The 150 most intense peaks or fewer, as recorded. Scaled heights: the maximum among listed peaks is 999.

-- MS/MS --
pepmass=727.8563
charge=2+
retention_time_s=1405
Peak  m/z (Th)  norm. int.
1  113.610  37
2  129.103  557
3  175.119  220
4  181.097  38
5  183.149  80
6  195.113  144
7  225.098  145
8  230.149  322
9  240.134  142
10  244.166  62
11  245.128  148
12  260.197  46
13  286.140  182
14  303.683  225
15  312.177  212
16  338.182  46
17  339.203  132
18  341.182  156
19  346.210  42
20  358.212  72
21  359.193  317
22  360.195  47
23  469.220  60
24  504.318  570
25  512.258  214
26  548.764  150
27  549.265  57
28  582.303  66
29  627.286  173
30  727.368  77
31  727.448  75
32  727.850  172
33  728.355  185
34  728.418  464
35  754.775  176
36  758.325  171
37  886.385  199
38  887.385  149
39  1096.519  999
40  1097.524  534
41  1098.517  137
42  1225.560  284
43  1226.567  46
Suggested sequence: TKEPIQMDAEHR
Match confidence: 99%
Chemical formula: C60H99N19O21S
Calculated mass: 1453.6984 Da
Bond coverage: 8 of 11
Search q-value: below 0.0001
From protein: HAUS augmin-like complex subunit 6 (HAUS6, Q7Z4H7)
Species: Homo sapiens
Ions assigned:
175.12  y1
312.18  y2
512.26  y4
627.29  y5
758.33  y6
886.39  y7
1096.52  y9
548.76  y9++
1225.56  y10
230.15  b2
359.19  b3
341.18  b3-H2O
339.20  int. PIQ
360.20  b3 13C
549.27  y9++ 13C
887.39  y7 13C
1097.52  y9 13C
1226.57  y10 13C

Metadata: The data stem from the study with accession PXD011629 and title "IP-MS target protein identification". Recorded for this sample: material: SDS-PAGE gel band of immunoprecipitate; treatment: immunoprecipitation with monoclonal antibody; extract: antibody pull-down, in-gel digest. The protein sample was treated with trypsin for digestion. Fragmentation: HCD.